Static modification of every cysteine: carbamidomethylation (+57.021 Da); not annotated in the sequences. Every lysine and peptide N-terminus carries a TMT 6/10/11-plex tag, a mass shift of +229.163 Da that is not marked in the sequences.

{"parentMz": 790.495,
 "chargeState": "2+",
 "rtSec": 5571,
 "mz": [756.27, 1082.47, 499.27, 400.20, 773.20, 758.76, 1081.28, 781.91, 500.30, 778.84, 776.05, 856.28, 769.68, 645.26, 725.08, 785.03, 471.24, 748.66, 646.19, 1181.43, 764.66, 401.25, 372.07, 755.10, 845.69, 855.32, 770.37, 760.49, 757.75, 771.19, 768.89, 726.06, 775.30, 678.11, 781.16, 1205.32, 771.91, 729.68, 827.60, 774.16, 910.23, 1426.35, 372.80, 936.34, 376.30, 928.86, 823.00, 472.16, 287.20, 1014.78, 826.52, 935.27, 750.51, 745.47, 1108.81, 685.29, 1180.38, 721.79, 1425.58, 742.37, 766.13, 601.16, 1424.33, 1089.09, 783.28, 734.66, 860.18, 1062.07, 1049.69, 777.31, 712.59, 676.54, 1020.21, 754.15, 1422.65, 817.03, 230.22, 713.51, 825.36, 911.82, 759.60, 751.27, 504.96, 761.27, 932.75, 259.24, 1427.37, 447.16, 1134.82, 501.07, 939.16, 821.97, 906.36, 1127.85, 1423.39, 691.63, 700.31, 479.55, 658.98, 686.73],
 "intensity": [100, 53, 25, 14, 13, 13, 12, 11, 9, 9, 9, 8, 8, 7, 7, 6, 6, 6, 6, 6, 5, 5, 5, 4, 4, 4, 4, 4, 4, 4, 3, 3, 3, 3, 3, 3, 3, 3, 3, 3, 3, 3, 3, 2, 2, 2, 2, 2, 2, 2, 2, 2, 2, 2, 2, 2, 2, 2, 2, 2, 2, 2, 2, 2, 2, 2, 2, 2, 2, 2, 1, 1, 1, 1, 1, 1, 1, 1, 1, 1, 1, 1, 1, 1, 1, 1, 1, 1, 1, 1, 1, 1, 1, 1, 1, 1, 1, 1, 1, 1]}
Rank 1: GLVPEPLPTAK
Probability: 99%
Monoisotopic mass: 1578.9751 Da; Share of listed intensity explained: 18%; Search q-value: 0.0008; Protein match: Ankyrin-2 (Ank2, Q8C8R3); Location: 1709-1719; Measured neutral mass: 1578.975 Da
Labelled peaks: b1+ at 287.20, a2+ at 372.07, y1+ at 376.30, b2+ at 400.20, b2+ 13C at 401.25, a3+ at 471.24, b3+ at 499.27, b3+ 13C at 500.30, y4+ at 645.26, y6+ at 855.32, y8+ at 1081.28

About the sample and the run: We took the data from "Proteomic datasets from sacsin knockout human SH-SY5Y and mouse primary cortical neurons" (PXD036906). Material from Mus musculus was analysed. The study asks how loss of sacsin, the protein mutated in the inherited cerebellar ataxia ARSACS, causes cellular deficits. Sacsin knockout and wild type human SH-SY5Y cells and mouse primary cortical neurons were profiled by proteome, phosphoproteome, kinome and surfaceome analyses. The single run here is a TMT-multiplexed primary neuron proteome search result that combines both genotypes. Digestion: trypsin. Fragmentation technique: CID. MS2 resolution: low (0.5 m/z tolerance).